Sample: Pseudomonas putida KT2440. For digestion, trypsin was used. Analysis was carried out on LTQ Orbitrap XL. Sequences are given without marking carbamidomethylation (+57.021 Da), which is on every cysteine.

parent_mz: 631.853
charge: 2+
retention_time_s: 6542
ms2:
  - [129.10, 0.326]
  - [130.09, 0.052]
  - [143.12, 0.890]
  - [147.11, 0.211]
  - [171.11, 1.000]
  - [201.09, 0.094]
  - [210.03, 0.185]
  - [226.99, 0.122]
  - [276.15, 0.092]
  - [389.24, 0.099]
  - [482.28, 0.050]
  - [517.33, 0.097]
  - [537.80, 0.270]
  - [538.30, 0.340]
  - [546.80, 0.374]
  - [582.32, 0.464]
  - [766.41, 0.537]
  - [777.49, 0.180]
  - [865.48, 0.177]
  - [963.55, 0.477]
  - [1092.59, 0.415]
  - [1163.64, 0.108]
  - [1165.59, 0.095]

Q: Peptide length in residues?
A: 11 residues long.

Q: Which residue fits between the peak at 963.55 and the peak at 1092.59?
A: For a gap of 129.04, the match is glutamate (E), with residue mass 129.04.

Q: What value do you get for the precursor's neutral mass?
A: 1261.691 Da, found by subtracting 1.00728 from the m/z and multiplying the difference by 2.

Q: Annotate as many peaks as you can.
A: y1 at 147.11, y2 at 276.15, y3 at 389.24, y4 at 517.33, y6 at 777.49, y8 at 963.55, y8++ at 482.28, y9 at 1092.59, y9++ at 546.80, y10 at 1163.64, y10++ at 582.32, b2 at 171.11, y1-H2O at 129.10, y1-NH3 at 130.09, y9-H2O++ at 537.80, a2 at 143.12, int(AE) at 201.09

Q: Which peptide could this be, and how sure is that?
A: VAEGEFLKIEK
Estimated probability: 99%
Other contenders: none in contention
Further peaks fit a co-eluting peptide: VGDQVDIYVTR (2+, m/z 632.83): y4 at 538.30, y6 at 766.41, y7 at 865.48, y10 at 1165.59